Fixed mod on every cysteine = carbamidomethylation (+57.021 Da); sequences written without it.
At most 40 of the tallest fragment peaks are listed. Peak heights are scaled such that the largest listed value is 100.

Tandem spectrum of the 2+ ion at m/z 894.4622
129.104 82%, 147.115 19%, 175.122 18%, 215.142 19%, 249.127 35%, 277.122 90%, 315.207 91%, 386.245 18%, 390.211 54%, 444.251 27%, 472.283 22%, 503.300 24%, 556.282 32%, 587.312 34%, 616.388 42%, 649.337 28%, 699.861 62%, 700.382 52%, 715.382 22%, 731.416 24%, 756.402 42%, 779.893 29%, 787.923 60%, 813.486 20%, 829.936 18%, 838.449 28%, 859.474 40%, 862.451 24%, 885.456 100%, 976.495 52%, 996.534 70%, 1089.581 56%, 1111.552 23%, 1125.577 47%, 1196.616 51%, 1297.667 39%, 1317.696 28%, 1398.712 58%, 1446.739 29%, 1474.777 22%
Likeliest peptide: EFITTAEHQDLLTNR
Reliability: 99%
Elemental formula: C77H122N22O27
Mass error: +13.9 ppm
Matched intensity: 52%
Backbone bonds with an ion: 12 of 14
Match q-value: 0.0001
Source protein: Hydroxymethylglutaryl-CoA synthase (RAK27_11100, A0AAW9K688)
Residues: 325-339
Fragment assignments:
129.104 82% ?, 147.115 19% ?, 175.122 18% y1, 215.142 19% ?, 249.127 35% a2, 277.122 90% b2, 315.207 91% ?, 386.245 18% ?, 390.211 54% y3, 444.251 27% ?, 472.283 22% ?, 503.300 24% y4, 556.282 32% ?, 587.312 34% ?, 616.388 42% y5, 649.337 28% y11^2, 699.861 62% b12^2, 700.382 52% ?, 715.382 22% ?, 731.416 24% y6, 756.402 42% y13^2, 779.893 29% ?, 787.923 60% ?, 813.486 20% ?, 829.936 18% y14^2, 838.449 28% ?, 859.474 40% y7, 862.451 24% ?, 885.456 100% precursor-18^2, 976.495 52% ?, 996.534 70% y8, 1089.581 56% ?, 1111.552 23% ?, 1125.577 47% y9, 1196.616 51% y10, 1297.667 39% y11, 1317.696 28% ?, 1398.712 58% b12, 1446.739 29% ?, 1474.777 22% ?
Probably co-isolated: ITKEDILNFNGSAAPAK, 2+, precursor 894.99. Ions: y1 147.115, b2 215.142, y3 315.207, y4 386.245, b4 472.283, b5 587.312, y8 715.382, b7 813.486, y9 862.451, y10 976.495, y11 1089.581, y13 1317.696, y14 1446.739, b14 1474.777

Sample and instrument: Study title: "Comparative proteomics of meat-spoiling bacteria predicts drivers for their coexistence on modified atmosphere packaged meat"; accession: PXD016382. Recorded for this sample: material: bacterial cells; medium: meat simulation medium; time: exponential growth phase. The proteins were cleaved with trypsin. Setup: Q Exactive HF-X, HCD.